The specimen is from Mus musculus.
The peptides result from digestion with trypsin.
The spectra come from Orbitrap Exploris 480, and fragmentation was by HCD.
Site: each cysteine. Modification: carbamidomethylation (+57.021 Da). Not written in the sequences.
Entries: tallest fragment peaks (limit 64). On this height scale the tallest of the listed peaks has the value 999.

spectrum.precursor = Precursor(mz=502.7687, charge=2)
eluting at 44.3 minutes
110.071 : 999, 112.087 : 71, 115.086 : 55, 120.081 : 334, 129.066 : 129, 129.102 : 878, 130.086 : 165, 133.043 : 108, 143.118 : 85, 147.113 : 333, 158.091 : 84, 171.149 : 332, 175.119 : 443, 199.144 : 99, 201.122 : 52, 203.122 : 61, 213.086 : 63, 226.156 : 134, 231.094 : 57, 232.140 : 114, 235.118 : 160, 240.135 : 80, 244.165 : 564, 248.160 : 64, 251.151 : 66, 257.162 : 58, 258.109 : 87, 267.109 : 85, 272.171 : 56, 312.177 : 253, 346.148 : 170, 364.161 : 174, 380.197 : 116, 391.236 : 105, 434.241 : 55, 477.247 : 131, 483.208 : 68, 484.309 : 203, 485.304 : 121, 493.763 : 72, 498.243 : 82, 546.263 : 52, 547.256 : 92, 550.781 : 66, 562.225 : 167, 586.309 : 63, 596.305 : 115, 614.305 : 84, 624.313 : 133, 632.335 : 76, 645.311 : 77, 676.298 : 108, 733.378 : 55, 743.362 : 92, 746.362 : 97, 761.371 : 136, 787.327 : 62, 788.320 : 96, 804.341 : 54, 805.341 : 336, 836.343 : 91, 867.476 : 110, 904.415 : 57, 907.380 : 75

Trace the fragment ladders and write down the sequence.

Precursor neutral mass is 1003.523 Da (m/z 502.7687, charge state 2+).

y series, C-terminal residue first, counted from water plus a proton (19.018):
y1 147.113: +128.095 = K
y2 244.165: +97.052 = P
y3 391.236: +147.071 = F
y(n) 867.476: +476.240 = an unread stretch
Subtract the last y ion from the whole peptide (MH+): 137.05 = H

With a proton (1.007) as the starting point, the b ladder from the N-terminus reads:
b2 235.118: +234.111 = tentatively A + Y, or F + S, or H + P, order unknown
b3 364.161: +129.043 = E
b5 614.305: +250.144 = tentatively H + L/I, order unknown
b6 761.371: +147.066 = F
Difference between MH+ less water and the last b ion: 225.15 = tentatively K + P, order unknown

Across the two ladders, b 235.118 to the complement of y 867.476: 97.06 = P

Together the steps give HPE[gap 250.144]FPK, with each open stretch written as its mass.

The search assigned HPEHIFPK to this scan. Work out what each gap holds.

- HI: calculated 250.143, observed 250.144
The peptide's calculated mass is 1003.524 Da.

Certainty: confident
Labelled peaks:
- immonium H, 110.071
- y1-H2O, 129.102
- y2, 244.165
- immonium F, 120.081
- y1, 147.113
- b3, 364.161
- b3-H2O, 346.148
- y1-NH3, 130.086
- b2, 235.118
- b6, 761.371
- y2-H2O, 226.156
- int. PEHIF, 624.313
- int. PEHI, 477.247
- y7, 867.476
- y3, 391.236
- b6-H2O, 743.362
- b5, 614.305
- precursor-H2O(2+), 493.763
- b4-H2O, 483.208
- a5, 586.309
- y7(2+), 434.241
- a6, 733.378